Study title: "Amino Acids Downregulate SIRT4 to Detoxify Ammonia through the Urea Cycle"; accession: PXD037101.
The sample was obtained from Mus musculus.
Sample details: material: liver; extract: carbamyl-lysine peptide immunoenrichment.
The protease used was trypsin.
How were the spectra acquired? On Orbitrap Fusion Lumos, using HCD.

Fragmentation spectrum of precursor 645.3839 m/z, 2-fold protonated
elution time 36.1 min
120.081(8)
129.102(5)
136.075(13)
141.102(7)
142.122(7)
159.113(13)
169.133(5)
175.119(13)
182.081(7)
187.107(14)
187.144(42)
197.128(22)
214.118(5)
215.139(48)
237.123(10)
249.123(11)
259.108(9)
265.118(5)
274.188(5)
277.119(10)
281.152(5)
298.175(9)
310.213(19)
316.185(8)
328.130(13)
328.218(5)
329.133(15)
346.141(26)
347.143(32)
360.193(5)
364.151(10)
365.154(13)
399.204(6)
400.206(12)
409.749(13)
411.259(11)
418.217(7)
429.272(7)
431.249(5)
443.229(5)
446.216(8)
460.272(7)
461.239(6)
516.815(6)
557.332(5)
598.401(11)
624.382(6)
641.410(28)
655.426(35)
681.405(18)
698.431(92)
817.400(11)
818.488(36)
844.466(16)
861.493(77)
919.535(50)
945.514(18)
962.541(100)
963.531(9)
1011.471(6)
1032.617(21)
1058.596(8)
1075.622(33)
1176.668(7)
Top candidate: LTITYGPK(+43.01)VVR, fairly high
Molecular formula: C59H100N16O16
Theoretical neutral mass: 1288.7503 Da
Precursor error: +2.3 ppm
Intensity explained: 57%
Cleavages seen: 8 of 10
Protein match: Fatty acid-binding protein, liver (Fabp1, P12710)
Location: 50-60
Order not fixed by the main ion series: P7-V9
Assigned peaks: 136.075 (Y immonium), 175.119 (y1), 187.144 (a2), 197.128 (b2-H2O), 215.139 (b2), 237.123 (internal TY-CO), 265.118 (internal TY), 274.188 (y2), 298.175 (internal TIT-H2O), 310.213 (b3-H2O), 316.185 (internal TIT), 328.218 (b3), 411.259 (b4-H2O), 429.272 (b4), 431.249 (y7²⁺), 624.382 (y5-NH3), 641.410 (y5), 681.405 (y6-NH3), 698.431 (y6), 844.466 (y7-NH3), 861.493 (y7), 945.514 (y8-NH3), 962.541 (y8), 1058.596 (y9-NH3), 1075.622 (y9), 1176.668 (y10)